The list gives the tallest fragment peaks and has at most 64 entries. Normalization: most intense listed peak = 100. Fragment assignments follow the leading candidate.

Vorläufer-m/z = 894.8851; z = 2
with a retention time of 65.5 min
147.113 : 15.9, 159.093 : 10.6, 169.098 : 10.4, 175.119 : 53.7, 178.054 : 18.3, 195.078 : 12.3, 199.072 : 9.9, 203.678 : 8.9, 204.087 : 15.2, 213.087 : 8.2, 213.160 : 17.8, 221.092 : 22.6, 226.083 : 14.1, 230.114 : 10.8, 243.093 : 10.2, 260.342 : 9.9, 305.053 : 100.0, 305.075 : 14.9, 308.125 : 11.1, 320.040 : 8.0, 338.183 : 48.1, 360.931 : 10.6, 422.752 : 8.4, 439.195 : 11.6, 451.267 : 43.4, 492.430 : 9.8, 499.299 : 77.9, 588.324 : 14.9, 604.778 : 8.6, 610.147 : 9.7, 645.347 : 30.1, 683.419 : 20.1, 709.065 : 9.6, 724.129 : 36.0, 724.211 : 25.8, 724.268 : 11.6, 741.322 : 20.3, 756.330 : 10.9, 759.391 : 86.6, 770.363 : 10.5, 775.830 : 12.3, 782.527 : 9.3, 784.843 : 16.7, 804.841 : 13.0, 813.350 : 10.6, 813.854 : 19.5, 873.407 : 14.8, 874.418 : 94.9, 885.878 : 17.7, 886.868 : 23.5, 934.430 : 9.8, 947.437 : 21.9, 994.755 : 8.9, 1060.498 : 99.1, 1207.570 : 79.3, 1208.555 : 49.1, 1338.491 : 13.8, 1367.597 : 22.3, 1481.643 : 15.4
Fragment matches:
- y8, 1060.50
- y7, 874.42
- y6, 759.39
- y9, 1207.57
- y1, 175.12
- y2, 338.18
- y3, 451.27
- y5, 645.35
- b2, 221.09
- y10, 1367.60
- y12²⁺, 741.32
- y14²⁺ iso1, 813.85
- p-H2O²⁺, 885.88
- y13²⁺, 784.84
- y12, 1481.64
- y4, 588.32
- b12, 1338.49
- y14-NH3²⁺, 804.84
- y13-H2O²⁺, 775.83
- b3, 308.13
- y14²⁺, 813.35
- imm(W), 159.09
Interpretation: YGSGGC(cam)FWDNGHLYR - 0.99
Chemical formula: C80H105N23O23S
Theoretical neutral mass: 1787.7474 Da
Mass error: +4.6 ppm
Explained intensity: 53%
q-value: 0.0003
Protein: Phosphoinositide-3-kinase-interacting protein 1 (Pik3ip1, Q7TMJ8)
Protein positions: 20-34
Observed mass: 1787.756 Da
Order not fixed by the main ion series: none

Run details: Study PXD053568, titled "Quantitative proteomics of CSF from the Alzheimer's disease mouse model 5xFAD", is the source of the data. Sample organism: Mus musculus. 5 µL CSF digested with LysC/trypsin in ammonium bicarbonate with deoxycholate, reduced and alkylated, STAGE-tip C18 desalting; EASY-nLC 1000, 120 min gradient, Q Exactive HF, DDA and DIA; label-free quantification. Proteolysis was carried out with trypsin. Setup: Q Exactive HF, HCD.